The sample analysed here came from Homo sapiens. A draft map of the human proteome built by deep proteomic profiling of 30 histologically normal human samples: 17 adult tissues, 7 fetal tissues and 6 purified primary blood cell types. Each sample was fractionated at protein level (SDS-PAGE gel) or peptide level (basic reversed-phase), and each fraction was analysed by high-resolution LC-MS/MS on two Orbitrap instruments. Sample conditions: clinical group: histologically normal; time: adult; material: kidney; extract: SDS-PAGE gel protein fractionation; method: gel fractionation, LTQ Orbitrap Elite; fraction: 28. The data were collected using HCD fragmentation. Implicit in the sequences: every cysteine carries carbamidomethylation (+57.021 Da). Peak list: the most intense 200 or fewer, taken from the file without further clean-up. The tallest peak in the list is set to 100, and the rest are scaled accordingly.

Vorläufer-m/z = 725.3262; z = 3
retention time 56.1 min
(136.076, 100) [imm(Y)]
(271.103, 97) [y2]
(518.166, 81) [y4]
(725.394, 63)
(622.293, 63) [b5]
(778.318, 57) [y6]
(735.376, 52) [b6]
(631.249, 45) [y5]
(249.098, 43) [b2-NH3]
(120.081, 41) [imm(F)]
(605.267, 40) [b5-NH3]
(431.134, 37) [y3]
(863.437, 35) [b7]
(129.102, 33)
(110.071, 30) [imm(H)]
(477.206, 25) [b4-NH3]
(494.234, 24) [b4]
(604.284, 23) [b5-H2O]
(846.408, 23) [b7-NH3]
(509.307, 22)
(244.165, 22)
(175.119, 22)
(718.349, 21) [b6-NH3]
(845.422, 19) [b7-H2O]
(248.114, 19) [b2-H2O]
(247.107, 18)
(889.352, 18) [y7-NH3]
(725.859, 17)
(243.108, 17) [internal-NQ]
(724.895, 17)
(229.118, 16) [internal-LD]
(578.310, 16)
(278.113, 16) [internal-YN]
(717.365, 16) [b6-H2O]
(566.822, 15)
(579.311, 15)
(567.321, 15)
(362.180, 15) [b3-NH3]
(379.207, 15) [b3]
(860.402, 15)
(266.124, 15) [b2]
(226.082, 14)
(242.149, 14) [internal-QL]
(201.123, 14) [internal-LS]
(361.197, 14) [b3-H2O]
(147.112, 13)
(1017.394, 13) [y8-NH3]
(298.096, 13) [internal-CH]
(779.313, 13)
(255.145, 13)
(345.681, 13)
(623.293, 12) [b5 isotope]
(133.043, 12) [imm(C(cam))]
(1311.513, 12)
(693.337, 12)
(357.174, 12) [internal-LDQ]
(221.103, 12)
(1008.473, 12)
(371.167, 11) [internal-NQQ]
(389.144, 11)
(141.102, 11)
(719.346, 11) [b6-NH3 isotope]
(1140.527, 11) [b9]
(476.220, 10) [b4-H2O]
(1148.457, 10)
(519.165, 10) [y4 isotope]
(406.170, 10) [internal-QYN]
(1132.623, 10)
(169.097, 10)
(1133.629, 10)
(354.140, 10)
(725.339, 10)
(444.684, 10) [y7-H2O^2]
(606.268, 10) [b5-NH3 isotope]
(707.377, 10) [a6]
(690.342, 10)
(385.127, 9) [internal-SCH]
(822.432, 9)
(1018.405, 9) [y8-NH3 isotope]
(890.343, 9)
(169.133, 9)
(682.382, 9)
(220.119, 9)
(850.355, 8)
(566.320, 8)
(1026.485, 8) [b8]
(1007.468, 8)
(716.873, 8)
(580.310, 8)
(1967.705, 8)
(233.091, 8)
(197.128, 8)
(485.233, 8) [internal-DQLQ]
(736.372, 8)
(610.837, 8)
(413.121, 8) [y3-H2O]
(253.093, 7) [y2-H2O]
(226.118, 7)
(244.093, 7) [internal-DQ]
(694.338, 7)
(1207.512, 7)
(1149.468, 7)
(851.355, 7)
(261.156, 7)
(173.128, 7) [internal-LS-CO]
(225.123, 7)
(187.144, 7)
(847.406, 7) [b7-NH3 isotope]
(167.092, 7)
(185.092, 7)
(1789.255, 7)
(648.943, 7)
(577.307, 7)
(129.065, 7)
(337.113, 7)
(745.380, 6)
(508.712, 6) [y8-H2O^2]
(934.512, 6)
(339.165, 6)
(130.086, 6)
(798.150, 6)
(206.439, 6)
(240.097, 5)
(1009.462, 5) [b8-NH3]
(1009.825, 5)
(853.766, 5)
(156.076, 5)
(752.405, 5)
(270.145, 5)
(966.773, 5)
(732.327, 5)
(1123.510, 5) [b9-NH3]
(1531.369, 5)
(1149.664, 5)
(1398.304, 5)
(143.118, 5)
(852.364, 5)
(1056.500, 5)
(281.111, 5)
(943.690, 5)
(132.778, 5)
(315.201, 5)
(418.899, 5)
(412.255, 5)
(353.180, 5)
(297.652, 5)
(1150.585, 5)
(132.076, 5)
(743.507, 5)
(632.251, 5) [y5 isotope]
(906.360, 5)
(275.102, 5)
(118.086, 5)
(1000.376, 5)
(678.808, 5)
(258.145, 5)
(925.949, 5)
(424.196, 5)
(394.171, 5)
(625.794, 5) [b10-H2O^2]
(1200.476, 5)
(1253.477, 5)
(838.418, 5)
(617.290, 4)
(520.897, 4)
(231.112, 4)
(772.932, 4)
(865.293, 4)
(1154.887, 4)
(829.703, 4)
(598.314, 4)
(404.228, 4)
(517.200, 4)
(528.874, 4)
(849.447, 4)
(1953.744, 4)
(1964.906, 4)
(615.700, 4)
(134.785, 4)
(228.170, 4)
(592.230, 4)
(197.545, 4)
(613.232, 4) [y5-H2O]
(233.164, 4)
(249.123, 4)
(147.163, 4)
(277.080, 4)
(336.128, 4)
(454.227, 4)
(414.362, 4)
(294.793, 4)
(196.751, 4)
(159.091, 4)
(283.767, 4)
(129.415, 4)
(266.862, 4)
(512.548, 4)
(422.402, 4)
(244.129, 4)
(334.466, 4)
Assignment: QHLDQLQYNQQFLSCHD - very high
PTMs: only the fixed ones; Theoretical neutral mass: 2172.9647 Da; Mass error: -3.6 ppm; Share of listed intensity explained: 54%; Bonds covered: 13 of 16; Taxon: Homo sapiens; Measured neutral mass: 2172.957 Da